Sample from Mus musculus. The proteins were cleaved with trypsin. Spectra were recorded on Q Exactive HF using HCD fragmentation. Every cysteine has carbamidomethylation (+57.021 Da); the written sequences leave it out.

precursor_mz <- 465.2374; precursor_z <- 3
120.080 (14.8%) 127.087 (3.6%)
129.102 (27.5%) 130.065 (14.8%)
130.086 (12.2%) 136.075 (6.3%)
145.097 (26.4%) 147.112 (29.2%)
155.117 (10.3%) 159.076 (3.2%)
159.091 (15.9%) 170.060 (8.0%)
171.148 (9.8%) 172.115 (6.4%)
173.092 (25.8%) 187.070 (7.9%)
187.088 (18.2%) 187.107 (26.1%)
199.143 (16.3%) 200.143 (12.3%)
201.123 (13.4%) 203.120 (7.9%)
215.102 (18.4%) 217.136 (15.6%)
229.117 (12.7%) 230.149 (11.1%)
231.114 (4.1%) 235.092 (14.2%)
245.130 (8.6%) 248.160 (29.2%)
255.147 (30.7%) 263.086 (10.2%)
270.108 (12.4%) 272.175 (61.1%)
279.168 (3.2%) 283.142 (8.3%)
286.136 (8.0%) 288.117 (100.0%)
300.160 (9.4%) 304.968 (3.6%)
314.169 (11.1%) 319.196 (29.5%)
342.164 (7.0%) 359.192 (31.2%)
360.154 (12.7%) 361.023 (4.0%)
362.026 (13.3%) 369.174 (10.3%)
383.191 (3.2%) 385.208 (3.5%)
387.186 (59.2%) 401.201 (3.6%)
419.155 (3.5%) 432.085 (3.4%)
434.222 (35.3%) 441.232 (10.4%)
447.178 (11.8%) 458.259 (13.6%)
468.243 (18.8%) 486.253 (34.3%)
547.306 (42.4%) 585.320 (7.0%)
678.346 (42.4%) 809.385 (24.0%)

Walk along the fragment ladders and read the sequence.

The 3+ precursor ion, m/z 465.2374, has neutral mass 1392.690 Da.

y series | from C-terminus | start H2O + H+ (19.018):
y1 147.112: +128.094 = K
y2 248.160: +101.048 = T
y3 319.196: +71.036 = A
y4 434.222: +115.026 = D
y5 547.306: +113.084 = L/I
y6 678.346: +131.040 = M
y7 809.385: +131.039 = M
The whole peptide (MH+) lies 584.31 above the last y ion, matching an unresolved gap

b series (read from the N-terminus; start 1.007, a proton):
b2 173.092: +172.085 = a gap that could be A + T
b3 288.117: +115.025 = D
b4 387.186: +99.069 = V
b5 486.253: +99.067 = V
b6 585.320: +99.067 = V

These singly charged ions give only part of the sequence: {172.085}DVVVMMLDATK. Each L may be isoleucine.

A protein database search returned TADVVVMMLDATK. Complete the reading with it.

TA weighs 172.085, for the gap of 172.085.
Whole peptide: calculated 1392.699 Da, measured 1392.690.

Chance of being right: 0.99
Fragment matches: 129.102 -> y1-H2O | 130.086 -> y1-NH3 | 145.097 -> a2 | 147.112 -> y1 | 159.076 -> internal-AD-CO | 171.148 -> internal-VV-CO | 173.092 -> b2 | 187.070 -> internal-AD | 187.107 -> internal-DV-CO | 199.143 -> internal-VV | 201.123 -> internal-LD-CO | 203.120 -> internal-VM-CO | 215.102 -> internal-DV | 217.136 -> internal-ML-CO | 229.117 -> internal-LD | 230.149 -> y2-H2O | 231.114 -> internal-VM | 235.092 -> internal-MM-CO | 245.130 -> internal-ML | 248.160 -> y2 | 263.086 -> internal-MM | 270.108 -> b3-H2O | 286.136 -> internal-ADV | 288.117 -> b3 | 314.169 -> internal-DVV | 319.196 -> y3 | 359.192 -> a4 | 369.174 -> b4-H2O | 385.208 -> internal-ADVV | 387.186 -> b4 | 401.201 -> internal-LDAT | 434.222 -> y4 | 458.259 -> a5 | 468.243 -> b5-H2O | 486.253 -> b5 | 547.306 -> y5 | 585.320 -> b6 | 678.346 -> y6 | 809.385 -> y7